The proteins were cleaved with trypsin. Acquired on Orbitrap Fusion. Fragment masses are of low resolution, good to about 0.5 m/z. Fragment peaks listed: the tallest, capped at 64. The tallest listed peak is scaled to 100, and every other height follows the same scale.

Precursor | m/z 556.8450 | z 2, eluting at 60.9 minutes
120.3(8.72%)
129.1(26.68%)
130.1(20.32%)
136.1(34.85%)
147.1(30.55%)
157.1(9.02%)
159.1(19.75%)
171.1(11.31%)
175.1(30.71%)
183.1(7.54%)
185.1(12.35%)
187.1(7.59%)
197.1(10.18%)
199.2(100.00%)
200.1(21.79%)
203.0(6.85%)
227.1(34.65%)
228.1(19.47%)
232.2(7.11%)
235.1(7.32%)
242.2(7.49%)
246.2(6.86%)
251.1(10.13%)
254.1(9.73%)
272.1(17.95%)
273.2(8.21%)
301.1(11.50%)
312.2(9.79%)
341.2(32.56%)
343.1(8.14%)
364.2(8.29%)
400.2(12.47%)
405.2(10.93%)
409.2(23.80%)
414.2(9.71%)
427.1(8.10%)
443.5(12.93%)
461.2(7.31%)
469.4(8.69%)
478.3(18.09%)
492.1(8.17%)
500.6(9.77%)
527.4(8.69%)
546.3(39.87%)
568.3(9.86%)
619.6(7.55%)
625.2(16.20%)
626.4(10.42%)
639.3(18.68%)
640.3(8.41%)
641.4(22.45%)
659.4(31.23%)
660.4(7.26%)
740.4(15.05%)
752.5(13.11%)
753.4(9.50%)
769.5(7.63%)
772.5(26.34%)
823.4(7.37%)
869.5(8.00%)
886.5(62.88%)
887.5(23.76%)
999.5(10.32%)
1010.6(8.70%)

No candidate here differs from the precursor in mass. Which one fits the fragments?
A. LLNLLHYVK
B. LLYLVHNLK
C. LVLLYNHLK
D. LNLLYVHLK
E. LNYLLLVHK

A, LLNLLHYVK. Count of matched b and y ions: 13 for A, 7 for B, 4 for C, 9 for D and 5 for E.

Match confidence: 0.99
Peak assignments:
- y1-H2O, 129.1
- immonium Y, 136.1
- y1, 147.1
- a2, 199.2
- b2, 227.1
- y2, 246.2
- b3, 341.2
- y3, 409.2
- y8^2, 500.6
- y4, 546.3
- y5, 659.4
- y5+i, 660.4
- y6, 772.5
- y7-NH3, 869.5
- y7, 886.5
- y7+i, 887.5
- y8, 999.5